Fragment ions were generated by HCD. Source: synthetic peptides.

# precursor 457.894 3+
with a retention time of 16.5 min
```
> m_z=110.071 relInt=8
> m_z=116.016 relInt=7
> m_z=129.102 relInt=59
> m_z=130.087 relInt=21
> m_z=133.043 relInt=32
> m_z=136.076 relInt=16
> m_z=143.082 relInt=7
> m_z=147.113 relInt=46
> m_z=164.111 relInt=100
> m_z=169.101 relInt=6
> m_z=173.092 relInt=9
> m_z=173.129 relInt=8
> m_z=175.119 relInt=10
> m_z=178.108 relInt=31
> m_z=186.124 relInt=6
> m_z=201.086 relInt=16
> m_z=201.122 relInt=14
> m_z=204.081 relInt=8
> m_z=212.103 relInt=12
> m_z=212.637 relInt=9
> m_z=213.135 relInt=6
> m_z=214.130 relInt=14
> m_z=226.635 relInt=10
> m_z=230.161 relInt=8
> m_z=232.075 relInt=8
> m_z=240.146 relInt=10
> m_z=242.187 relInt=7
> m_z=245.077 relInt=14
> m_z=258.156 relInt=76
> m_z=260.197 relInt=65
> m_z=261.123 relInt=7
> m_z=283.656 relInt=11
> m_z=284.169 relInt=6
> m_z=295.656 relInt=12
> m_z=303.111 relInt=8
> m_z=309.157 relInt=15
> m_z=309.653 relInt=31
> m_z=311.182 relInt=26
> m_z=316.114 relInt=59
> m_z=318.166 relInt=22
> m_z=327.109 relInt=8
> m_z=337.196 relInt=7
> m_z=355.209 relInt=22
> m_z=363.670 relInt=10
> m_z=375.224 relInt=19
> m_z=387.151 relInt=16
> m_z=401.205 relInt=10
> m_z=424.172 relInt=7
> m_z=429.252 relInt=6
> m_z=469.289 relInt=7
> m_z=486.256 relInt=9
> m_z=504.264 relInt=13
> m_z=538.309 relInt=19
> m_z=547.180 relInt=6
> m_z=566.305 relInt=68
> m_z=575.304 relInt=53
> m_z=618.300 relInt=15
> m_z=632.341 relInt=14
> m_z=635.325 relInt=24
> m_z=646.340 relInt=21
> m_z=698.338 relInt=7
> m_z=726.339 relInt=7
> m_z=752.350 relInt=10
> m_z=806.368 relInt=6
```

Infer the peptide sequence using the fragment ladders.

The precursor ion at m/z 457.894 carries charge 3+, so its neutral mass is 1370.660 Da.

y ions, from the C-terminus, starting at water plus a proton (19.018):
y1 147.113: +128.095 = K
y2 260.197: +113.084 = L/I
y3 375.224: +115.027 = D
y4 504.264: +129.040 = E
y5 575.304: +71.040 = A
y6 646.340: +71.036 = A
y7 806.368: +160.028 = C(+57.02)
Gap from the last y ion to MH+: 565.30 = an unread stretch

Take a proton (1.007) as the start and read the b series from the N-terminus:
b2 258.156: +257.149 = a gap, perhaps E + K, or R + T
b3 355.209: +97.053 = P
b5 566.305: +211.096 = a gap, perhaps N + P
b6 726.339: +160.034 = C(+57.02)

These steps get as far as (257.149 Da)P(211.096 Da)C[Carbamidomethyl]AAEDLK, leaving the gaps open. Read L as L or I.

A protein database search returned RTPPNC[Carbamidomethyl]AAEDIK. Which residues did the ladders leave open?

The gap of 257.149 is RT, calculated 257.149.
The gap of 211.096 is PN, calculated 211.096.
Total: 1370.661 Da calculated, 1370.660 Da from the precursor.

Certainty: secure, 99%
Fragment assignments: 258.156: b2, 566.305: b5, 260.197: y2, 316.114: internal AED, 129.102: y1-H2O, 575.304: y5, 147.113: y1, 133.043: immonium C(cam), 178.108: b3++, 355.209: b3, 130.087: y1-NH3, 646.340: y6, 375.224: y3, 538.309: a5, 201.086: internal AE, 387.151: internal AAED, 309.157: internal PPN, 245.077: internal ED, 504.264: y4, 212.103: internal PN, 283.656: b5++, 226.635: b4++, 240.146: b2-H2O, 363.670: b6++, 173.092: internal AE-CO, 486.256: y4-H2O, 204.081: internal C[Carbamidomethyl]A-CO, 303.111: internal C[Carbamidomethyl]AA, 230.161: a2, 232.075: internal C[Carbamidomethyl]A, 726.339: b6, 698.338: a6, 143.082: internal AA, 337.196: b3-H2O, 242.187: y2-H2O, 169.101: b3-H2O++, 806.368: y7